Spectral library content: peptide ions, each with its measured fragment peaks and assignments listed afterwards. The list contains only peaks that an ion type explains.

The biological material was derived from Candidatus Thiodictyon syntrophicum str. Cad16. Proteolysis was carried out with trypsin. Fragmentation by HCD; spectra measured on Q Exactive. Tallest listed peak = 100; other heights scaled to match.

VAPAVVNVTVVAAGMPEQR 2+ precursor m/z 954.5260
> 169.097/38 "int. AP"
> 260.108/14 "int. AGM"
> 268.165/70 "b3"
> 339.202/25 "b4"
> 367.234/31 "int. PAVV"
> 438.270/23 "b5"
> 481.277/18 "int. PAVVN"
> 512.246/23 "y4-NH3"
> 529.271/100 "y4"
> 537.338/25 "b6"
> 580.345/22 "int. PAVVNV"
> 717.334/78 "y6"
> 788.370/37 "y7"
> 859.407/62 "y8"
> 958.479/71 "y9"
> 1158.593/89 "y11"
> 1371.708/73 "y13"
> 1470.776/34 "y14"
Chance of being right: 0.99

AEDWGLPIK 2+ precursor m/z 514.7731
> 129.102/6 "y1-H2O"
> 147.113/32 "y1"
> 159.092/14 "immonium W"
> 173.092/57 "a2"
> 183.149/27 "int. LP-CO"
> 201.087/37 "b2"
> 211.144/7 "int. LP"
> 227.066/5 "int. ED-H2O"
> 245.076/6 "int. ED"
> 274.119/7 "int. DW-CO"
> 302.113/7 "int. DW"
> 316.114/12 "b3"
> 357.250/100 "y3"
> 359.135/14 "int. DWG"
> 527.356/38 "y5"
> 713.435/15 "y6"
> 828.462/53 "y7"
Chance of being right: 0.99